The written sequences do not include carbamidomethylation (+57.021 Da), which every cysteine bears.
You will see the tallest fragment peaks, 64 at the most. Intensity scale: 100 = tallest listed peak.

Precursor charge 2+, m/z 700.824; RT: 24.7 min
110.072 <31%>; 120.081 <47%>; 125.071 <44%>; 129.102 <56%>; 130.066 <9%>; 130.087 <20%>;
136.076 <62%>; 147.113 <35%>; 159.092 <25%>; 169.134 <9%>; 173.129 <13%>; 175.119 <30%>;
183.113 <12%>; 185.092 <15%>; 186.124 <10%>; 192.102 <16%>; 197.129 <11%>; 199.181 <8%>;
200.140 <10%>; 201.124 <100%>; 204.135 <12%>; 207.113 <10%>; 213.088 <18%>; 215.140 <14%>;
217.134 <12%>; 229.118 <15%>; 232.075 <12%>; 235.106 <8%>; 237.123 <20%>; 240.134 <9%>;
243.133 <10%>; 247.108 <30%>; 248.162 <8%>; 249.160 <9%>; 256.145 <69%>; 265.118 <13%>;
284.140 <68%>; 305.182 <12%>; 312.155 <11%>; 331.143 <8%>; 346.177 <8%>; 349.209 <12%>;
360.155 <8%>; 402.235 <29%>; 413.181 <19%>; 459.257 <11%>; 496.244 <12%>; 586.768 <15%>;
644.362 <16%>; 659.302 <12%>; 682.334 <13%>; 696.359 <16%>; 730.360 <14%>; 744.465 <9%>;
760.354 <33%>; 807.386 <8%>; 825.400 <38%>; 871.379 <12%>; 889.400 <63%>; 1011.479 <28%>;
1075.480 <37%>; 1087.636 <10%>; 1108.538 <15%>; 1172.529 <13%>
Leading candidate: DIPWETYM(ox)TTK
Probability correct: 99%
Elemental formula: C63H93N13O21S
Intensity explained: 47%
Backbone bonds with an ion: 9 of 10
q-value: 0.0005
Stretches of unproven order: D1-I2
Peak identities: 129.10 = y(1)-H2O, 130.09 = y(1)-NH3, 136.08 = imm. Y, 147.11 = y(1), 159.09 = imm. W, 201.12 = a(2), 229.12 = b(2), 248.16 = y(2), 349.21 = y(3), 413.18 = int. PWE, 496.24 = y(4), 586.77 = y(9)²⁺, 659.30 = y(5), 696.36 = y(6)-CH4SO, 760.35 = y(6), 825.40 = y(7)-CH4SO, 871.38 = y(7)-H2O, 889.40 = y(7), 1011.48 = y(8)-CH4SO, 1075.48 = y(8), 1108.54 = y(9)-CH4SO, 1172.53 = y(9)

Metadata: Cleavage enzyme: trypsin. Acquisition instrument: Q Exactive.